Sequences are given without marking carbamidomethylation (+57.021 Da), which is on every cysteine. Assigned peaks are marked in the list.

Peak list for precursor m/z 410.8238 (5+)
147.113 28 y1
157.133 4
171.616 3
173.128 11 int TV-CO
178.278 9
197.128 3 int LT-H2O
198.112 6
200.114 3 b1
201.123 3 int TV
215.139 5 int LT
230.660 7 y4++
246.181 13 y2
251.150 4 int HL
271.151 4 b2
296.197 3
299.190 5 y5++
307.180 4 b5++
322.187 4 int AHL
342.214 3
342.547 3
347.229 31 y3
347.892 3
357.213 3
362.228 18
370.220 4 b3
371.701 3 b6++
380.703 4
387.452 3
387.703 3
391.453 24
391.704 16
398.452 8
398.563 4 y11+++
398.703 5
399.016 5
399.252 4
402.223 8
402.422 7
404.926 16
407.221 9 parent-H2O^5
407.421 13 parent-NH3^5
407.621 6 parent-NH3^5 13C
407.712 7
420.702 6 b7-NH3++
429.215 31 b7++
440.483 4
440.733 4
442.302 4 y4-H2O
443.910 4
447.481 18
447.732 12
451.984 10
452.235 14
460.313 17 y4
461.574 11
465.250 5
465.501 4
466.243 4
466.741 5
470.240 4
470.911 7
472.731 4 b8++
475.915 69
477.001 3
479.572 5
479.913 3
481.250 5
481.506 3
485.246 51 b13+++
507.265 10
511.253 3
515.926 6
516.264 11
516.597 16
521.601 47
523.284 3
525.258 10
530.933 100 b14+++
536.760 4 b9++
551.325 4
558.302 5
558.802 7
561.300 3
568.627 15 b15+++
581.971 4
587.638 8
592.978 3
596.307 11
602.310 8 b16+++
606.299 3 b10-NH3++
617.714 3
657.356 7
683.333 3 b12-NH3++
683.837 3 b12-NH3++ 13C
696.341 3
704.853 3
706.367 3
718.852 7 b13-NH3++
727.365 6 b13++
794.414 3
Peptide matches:
1. [Carbamyl]-RAVSREDSQRPGAHLTVK | fairly high, 85%
2. something else | very low, 15%
Modifications: carbamylation on the N-terminus
Chemical formula: C84H144N32O28
Calculated mass: 2049.0828 Da
Precursor mass error: -0.1 ppm
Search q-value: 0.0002
Observed mass: 2049.083 Da
Stretches of unproven order: S4-R5, R10-A13

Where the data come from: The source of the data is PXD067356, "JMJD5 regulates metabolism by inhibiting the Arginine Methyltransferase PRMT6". The study covers Homo sapiens and Mus musculus. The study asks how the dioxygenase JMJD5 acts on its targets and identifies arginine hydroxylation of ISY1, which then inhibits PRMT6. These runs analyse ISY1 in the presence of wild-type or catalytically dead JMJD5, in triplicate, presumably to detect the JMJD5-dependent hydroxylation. The sample: genotype: JMJD5 wild type. Protease used: trypsin. Mass spectrometer Orbitrap Fusion Lumos, fragmentation HCD.